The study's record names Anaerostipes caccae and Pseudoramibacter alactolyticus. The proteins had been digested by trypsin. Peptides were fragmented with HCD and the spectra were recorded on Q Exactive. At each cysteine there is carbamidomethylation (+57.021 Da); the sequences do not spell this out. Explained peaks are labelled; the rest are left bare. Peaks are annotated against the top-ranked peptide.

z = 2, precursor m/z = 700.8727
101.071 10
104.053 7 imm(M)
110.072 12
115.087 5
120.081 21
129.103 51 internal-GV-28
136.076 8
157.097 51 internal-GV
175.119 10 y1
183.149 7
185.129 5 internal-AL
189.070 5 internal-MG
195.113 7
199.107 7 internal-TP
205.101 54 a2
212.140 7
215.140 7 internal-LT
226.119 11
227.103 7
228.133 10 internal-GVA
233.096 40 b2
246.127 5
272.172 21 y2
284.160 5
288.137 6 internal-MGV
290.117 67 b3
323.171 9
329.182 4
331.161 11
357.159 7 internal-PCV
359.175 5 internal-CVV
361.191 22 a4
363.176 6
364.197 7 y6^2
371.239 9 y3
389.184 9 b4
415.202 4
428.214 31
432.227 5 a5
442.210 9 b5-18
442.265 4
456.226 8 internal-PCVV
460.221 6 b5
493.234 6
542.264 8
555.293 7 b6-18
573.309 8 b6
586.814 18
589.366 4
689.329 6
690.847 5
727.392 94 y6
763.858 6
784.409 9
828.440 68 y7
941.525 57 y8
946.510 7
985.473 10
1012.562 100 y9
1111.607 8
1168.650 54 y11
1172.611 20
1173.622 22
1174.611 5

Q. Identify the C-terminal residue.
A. Arginine [R].

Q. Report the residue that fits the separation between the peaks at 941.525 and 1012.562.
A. The two peaks differ by 71.037; this matches alanine (A), residue mass 71.037.

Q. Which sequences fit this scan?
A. {"TMGVALTPCVVPR": "99%"}

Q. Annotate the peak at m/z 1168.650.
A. The ion observed at m/z 1168.650 is y11. It represents the last 11 residues (GVALTPCVVPR), charge 1+.

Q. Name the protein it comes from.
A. phosphoenolpyruvate--glycerone phosphotransferase (ANACAC_02145, B0MFP6, Anaerostipes caccae), residues 191 to 203.

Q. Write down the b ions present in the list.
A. b2, b3, b4, b5 and b6.